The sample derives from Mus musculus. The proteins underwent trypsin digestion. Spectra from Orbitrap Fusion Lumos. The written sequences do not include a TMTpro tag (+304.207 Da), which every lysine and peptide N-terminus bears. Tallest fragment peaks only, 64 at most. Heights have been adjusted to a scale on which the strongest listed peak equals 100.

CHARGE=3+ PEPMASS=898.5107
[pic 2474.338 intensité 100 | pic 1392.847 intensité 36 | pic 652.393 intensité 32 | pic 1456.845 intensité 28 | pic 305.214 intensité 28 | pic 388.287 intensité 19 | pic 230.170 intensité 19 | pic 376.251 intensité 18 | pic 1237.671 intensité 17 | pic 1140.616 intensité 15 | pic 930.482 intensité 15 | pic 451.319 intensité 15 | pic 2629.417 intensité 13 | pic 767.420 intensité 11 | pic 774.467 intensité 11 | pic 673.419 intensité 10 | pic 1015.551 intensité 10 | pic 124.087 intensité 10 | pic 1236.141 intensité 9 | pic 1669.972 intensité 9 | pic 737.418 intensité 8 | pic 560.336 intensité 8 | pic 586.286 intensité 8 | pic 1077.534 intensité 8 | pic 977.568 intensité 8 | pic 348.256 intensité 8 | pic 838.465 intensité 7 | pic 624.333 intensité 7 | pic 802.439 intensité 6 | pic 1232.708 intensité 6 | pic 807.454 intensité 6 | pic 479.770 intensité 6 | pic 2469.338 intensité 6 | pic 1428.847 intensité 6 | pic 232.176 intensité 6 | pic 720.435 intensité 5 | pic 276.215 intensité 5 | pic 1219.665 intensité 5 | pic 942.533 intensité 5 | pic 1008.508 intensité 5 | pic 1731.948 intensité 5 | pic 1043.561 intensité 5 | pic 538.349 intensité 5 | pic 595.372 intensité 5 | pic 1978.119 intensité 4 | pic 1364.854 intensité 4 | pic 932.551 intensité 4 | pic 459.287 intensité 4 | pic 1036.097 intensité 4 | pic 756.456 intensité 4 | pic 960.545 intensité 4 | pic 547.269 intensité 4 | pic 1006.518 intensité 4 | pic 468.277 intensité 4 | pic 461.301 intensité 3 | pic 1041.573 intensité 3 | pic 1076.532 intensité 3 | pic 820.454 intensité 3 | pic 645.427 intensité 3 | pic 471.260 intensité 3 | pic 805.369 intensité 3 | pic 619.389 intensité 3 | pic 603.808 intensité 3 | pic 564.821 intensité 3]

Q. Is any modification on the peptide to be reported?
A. Affirmative: oxidation on M2.

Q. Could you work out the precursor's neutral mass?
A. 2692.510 Da, found by subtracting 1.00728 from the m/z and multiplying the difference by 3.

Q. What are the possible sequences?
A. AM(+15.99)TITWKPPLYDGGSK - 99%

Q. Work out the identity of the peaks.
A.
* 305.214 = intact tag
* 348.256 = a1
* 376.251 = b1
* 451.319 = y1
* 459.287 = b2-CH4SO
* 471.260 = internal PPLY
* 538.349 = y2
* 560.336 = b3-CH4SO
* 586.286 = internal PPLYD
* 595.372 = y3
* 624.333 = b3
* 652.393 = y4
* 673.419 = b4-CH4SO
* 720.435 = internal TWK
* 737.418 = b4
* 767.420 = y5
* 774.467 = b5-CH4SO
* 820.454 = b5-H2O
* 838.465 = b5
* 930.482 = y6
* 960.545 = b6-CH4SO
* 1043.561 = y7
* 1140.616 = y8
* 1219.665 = y9-H2O
* 1237.671 = y9
* 1392.847 = b7-CH4SO
* 1428.847 = a7
* 1456.845 = b7
* 1669.972 = y10
* 1978.119 = b12-CH4SO

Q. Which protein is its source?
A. Titin (Ttn, A2ASS6), residues 16384 to 16399.